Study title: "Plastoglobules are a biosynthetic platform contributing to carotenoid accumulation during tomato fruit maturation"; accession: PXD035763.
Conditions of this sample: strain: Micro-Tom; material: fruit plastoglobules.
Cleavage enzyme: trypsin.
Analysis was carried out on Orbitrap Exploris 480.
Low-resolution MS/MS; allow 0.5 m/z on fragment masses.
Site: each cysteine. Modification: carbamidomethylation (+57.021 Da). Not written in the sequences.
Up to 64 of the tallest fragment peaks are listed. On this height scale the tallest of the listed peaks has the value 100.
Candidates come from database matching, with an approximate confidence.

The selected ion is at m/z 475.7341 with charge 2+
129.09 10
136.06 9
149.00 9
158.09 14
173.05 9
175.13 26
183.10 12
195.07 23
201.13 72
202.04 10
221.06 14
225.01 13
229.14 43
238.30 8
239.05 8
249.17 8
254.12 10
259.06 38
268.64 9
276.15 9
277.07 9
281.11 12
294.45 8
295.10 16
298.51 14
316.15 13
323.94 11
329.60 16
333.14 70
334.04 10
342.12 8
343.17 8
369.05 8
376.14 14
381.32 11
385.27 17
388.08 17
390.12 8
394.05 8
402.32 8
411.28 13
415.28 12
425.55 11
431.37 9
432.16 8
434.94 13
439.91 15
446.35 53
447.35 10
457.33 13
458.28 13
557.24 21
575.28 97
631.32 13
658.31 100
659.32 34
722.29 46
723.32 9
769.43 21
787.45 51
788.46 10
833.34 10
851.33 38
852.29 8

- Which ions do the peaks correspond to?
  175.13 y1 +R
276.15 y2 +T
333.14 y3 +G
446.35 y4 +L
575.28 y5 +E
722.29 y6 +M[Oxidation]
851.33 y7 +E
229.14 b2 +VE
376.14 b3 +M[Oxidation]
158.09 y1-NH3
316.15 y3-NH3
557.24 y5-H2O
833.34 y7-H2O
201.13 a2
447.35 y4 M+1
723.32 y6 M+1
852.29 y7 M+1

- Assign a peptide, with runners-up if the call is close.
  VEM[Oxidation]ELGTR
Est. probability: 0.99

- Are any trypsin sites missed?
  Missed cleavages: none.

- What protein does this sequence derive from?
  Succinate dehydrogenase subunit 5, mitochondrial (A0A3Q7GAH8), residues 198 to 205.

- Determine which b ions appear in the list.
  b2 and b3.